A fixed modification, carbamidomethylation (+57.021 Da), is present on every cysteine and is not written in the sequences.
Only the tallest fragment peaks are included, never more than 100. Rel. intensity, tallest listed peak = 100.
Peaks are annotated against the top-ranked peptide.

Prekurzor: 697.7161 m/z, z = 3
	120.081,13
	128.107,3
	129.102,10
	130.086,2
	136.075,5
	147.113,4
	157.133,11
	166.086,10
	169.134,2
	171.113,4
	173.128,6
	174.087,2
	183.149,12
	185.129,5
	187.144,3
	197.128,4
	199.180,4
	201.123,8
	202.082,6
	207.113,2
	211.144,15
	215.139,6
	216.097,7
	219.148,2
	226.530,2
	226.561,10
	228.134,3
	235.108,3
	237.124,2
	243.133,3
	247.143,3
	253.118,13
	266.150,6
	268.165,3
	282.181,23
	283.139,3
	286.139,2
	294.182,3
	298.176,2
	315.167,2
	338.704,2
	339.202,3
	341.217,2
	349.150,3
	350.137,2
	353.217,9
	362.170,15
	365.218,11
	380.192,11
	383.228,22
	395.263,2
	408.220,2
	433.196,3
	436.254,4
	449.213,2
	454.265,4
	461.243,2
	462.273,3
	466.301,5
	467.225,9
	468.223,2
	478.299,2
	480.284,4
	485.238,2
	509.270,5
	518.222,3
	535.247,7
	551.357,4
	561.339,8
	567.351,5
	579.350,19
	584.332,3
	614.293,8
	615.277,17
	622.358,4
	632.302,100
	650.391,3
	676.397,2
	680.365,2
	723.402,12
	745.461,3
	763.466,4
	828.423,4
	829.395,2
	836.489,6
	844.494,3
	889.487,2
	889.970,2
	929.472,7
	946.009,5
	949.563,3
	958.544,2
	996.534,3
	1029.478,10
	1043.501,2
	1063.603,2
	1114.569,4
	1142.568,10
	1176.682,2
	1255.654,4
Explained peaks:
147.11	y_1 +K
294.18	y_2 +F
408.22	y_3 +N
509.27	y_4 +T
622.36	y_5 +L
723.40	y_6 +T
836.49	y_7 +I
949.56	y_8 +L
946.01	y_16^2
996.53	y_17^2 +T
201.12	b_2 +VT
1029.48	b_9
1142.57	b_10 +I
1255.65	b_11 +L
129.10	y_1-H2O
130.09	y_1-NH3
173.13	a_2
1114.57	a_10
120.08	immonium F
Potential peptides:
1. VTIEERDEGILITLTNFK, 0.99
PTMs: none | Elemental formula: C93H155N23O31 | Theoretical neutral mass: 2090.1259 Da | Matched intensity: 18% | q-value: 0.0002 | Precursor neutral mass: 2090.126 Da | Order not shown by the fragments: I3-G9

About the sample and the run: Origin (species): Fervidobacterium pennivorans DSM 9078. The sample: strain: DSM 9078; genome: CP003260. Enzymatic digestion was performed using trypsin. The instrument used was Orbitrap Exploris 480.